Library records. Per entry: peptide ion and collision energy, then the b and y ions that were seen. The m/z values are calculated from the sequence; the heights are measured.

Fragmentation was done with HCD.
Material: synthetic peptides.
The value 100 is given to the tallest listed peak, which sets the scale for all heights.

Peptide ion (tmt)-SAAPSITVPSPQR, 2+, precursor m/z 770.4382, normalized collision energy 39
175.119 -> 38 "y(1)+"
317.202 -> 59 "b(1)+"
388.239 -> 100 "b(2)+"
400.230 -> 19 "y(3)+"
459.276 -> 99 "b(3)+"
487.262 -> 4 "y(4)+"
556.329 -> 3 "b(4)+"
584.315 -> 38 "y(5)+"
643.361 -> 23 "b(5)+"
683.383 -> 8 "y(6)+"
784.431 -> 11 "y(7)+"
857.493 -> 25 "b(7)+"
897.515 -> 4 "y(8)+"
956.561 -> 9 "b(8)+"
984.547 -> 4 "y(9)+"
1081.600 -> 35 "y(10)+"
1140.646 -> 1 "b(10)+"
1152.637 -> 9 "y(11)+"
1223.674 -> 7 "y(12)+"

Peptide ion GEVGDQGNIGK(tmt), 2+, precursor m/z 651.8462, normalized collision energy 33
187.071 -> 13 "b(2)+"
286.140 -> 4 "b(3)+"
343.161 -> 2 "b(4)+"
376.276 -> 15 "y(1)+"
423.256 -> 2 "y(6)++"
433.297 -> 100 "y(2)+"
458.188 -> 4 "b(5)+"
546.381 -> 29 "y(3)+"
558.814 -> 7 "y(9)++"
586.247 -> 4 "b(6)+"
660.424 -> 16 "y(4)+"
717.446 -> 47 "y(5)+"
757.311 -> 2 "b(8)+"
845.504 -> 9 "y(6)+"
870.395 -> 2 "b(9)+"
960.531 -> 5 "y(7)+"
1017.553 -> 12 "y(8)+"

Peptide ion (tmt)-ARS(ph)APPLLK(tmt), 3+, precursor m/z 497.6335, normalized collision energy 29
229.158 -> 7 "b(2)++"
312.657 -> 37 "b(3)++"
348.176 -> 14 "b(4)++"
350.252 -> 10 "y(4)++"
376.276 -> 26 "y(1)+"
396.702 -> 14 "b(5)++"
398.778 -> 100 "y(5)++"
434.297 -> 2 "y(6)++"
445.228 -> 3 "b(6)++"
457.308 -> 5 "b(2)+"
489.360 -> 30 "y(2)+"
501.770 -> 20 "b(7)++"
558.312 -> 5 "b(8)++"
602.444 -> 9 "y(3)+"
695.344 -> 7 "b(4)+"
699.497 -> 25 "y(4)+"
796.549 -> 40 "y(5)+"
867.586 -> 9 "y(6)+"

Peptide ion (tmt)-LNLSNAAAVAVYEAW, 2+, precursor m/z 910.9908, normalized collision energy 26
205.097 -> 24 "y(1)+"
276.134 -> 47 "y(2)+"
405.177 -> 12 "y(3)+"
568.240 -> 35 "y(4)+"
667.309 -> 6 "y(5)+"
738.346 -> 6 "y(6)+"
771.456 -> 6 "b(5)+"
842.493 -> 18 "b(6)+"
913.530 -> 35 "b(7)+"
984.568 -> 71 "b(8)+"
1083.636 -> 100 "b(9)+"
1154.673 -> 71 "b(10)+"
1253.741 -> 71 "b(11)+"
1416.805 -> 6 "b(12)+"

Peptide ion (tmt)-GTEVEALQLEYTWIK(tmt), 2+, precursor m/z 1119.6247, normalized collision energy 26
287.192 -> 5 "b(1)+"
376.276 -> 100 "y(1)+"
489.360 -> 40 "y(2)+"
517.282 -> 28 "b(3)+"
616.350 -> 29 "b(4)+"
675.439 -> 35 "y(3)+"
745.393 -> 45 "b(5)+"
776.487 -> 26 "y(4)+"
816.430 -> 37 "b(6)+"
929.514 -> 43 "b(7)+"
939.550 -> 32 "y(5)+"
1057.573 -> 27 "b(8)+"
1068.593 -> 30 "y(6)+"
1170.657 -> 25 "b(9)+"
1181.677 -> 25 "y(7)+"
1299.699 -> 20 "b(10)+"
1309.735 -> 18 "y(8)+"
1422.819 -> 5 "y(9)+"
1462.763 -> 7 "b(11)+"
1493.857 -> 7 "y(10)+"
1563.810 -> 6 "b(12)+"

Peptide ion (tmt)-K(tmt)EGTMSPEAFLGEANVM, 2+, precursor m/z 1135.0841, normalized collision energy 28
249.127 -> 2 "y(2)+"
363.170 -> 2 "y(3)+"
434.207 -> 2 "y(4)+"
587.428 -> 6 "b(1)+"
620.271 -> 5 "y(6)+"
659.857 -> 8 "b(8)++"
695.376 -> 23 "b(9)++"
716.471 -> 5 "b(2)+"
733.355 -> 5 "y(7)+"
768.910 -> 44 "b(10)++"
773.492 -> 2 "b(3)+"
825.452 -> 57 "b(11)++"
853.963 -> 29 "b(12)++"
874.540 -> 3 "b(4)+"
880.423 -> 3 "y(8)+"
918.484 -> 81 "b(13)++"
951.460 -> 2 "y(9)+"
954.003 -> 68 "b(14)++"
1005.580 -> 9 "b(5)+"
1011.024 -> 100 "b(15)++"
1060.559 -> 87 "b(16)++"
1092.612 -> 19 "b(6)+"
1177.556 -> 5 "y(11)+"
1264.588 -> 2 "y(12)+"
1318.708 -> 7 "b(8)+"
1389.745 -> 9 "b(9)+"
1536.813 -> 9 "b(10)+"
1649.897 -> 7 "b(11)+"

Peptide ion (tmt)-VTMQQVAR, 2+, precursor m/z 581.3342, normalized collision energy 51
175.119 -> 100 "y(1)+"
246.156 -> 15 "y(2)+"
329.239 -> 39 "b(1)+"
345.224 -> 7 "y(3)+"
430.286 -> 79 "b(2)+"
473.283 -> 4 "y(4)+"
561.327 -> 47 "b(3)+"
601.342 -> 3 "y(5)+"
689.385 -> 29 "b(4)+"
732.382 -> 5 "y(6)+"
817.444 -> 6 "b(5)+"
833.430 -> 6 "y(7)+"